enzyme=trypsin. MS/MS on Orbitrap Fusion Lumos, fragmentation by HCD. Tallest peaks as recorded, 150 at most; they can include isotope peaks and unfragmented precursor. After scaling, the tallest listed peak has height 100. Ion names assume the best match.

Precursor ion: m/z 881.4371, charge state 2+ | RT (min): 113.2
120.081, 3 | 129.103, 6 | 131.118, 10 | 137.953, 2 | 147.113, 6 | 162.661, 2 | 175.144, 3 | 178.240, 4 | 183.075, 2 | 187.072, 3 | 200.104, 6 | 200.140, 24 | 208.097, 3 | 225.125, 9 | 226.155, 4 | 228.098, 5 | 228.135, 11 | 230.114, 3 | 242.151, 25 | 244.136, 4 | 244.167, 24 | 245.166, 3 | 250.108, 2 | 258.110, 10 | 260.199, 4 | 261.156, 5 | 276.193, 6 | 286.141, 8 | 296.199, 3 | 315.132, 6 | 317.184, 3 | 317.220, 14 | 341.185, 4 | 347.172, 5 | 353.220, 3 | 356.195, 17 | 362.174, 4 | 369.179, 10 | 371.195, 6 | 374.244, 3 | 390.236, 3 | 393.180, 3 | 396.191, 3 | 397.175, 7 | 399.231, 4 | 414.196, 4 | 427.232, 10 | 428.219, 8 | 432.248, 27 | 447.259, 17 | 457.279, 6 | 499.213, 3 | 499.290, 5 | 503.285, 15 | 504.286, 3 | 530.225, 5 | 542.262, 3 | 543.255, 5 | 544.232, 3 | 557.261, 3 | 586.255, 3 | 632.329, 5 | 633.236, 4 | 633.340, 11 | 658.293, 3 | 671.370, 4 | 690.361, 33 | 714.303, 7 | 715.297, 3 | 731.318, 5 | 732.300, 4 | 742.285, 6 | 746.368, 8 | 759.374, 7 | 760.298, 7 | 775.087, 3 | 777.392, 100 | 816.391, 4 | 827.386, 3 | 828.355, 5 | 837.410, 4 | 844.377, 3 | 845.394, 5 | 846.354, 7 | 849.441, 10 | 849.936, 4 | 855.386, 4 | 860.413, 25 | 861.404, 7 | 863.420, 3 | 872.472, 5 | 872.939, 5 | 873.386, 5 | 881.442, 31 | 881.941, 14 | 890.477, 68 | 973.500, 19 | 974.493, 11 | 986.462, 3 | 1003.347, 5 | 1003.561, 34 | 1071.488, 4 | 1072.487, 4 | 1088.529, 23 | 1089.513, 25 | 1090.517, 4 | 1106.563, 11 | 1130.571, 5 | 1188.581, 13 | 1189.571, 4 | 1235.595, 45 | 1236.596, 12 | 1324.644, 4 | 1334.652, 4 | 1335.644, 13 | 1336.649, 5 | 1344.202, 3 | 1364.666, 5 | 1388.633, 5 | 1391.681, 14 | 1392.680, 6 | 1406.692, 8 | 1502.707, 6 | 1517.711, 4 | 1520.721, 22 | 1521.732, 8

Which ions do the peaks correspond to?
m/z 147.113: y1+
m/z 244.167: y2+
m/z 457.279: y4+
m/z 671.370: y6+
m/z 1089.513: y10+
m/z 1188.581: y11+
m/z 1335.644: y12+
m/z 1406.692: y13+
m/z 228.135: b2+
m/z 356.195: b3+
m/z 427.232: b4+
m/z 129.103: y1-H2O+
m/z 226.155: y2-H2O+
m/z 1517.711: y14-NH3+
m/z 200.140: a2+
m/z 881.442: precursor++
m/z 120.081: imm(F)
m/z 881.941: precursor++ iso1
m/z 1090.517: y10+ iso1
m/z 1336.649: y12+ iso1

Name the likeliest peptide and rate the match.
NIQAFVDSTDDVNVPK (very strong, 99%)

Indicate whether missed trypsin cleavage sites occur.
None present.

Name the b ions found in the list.
b2, b3 and b4.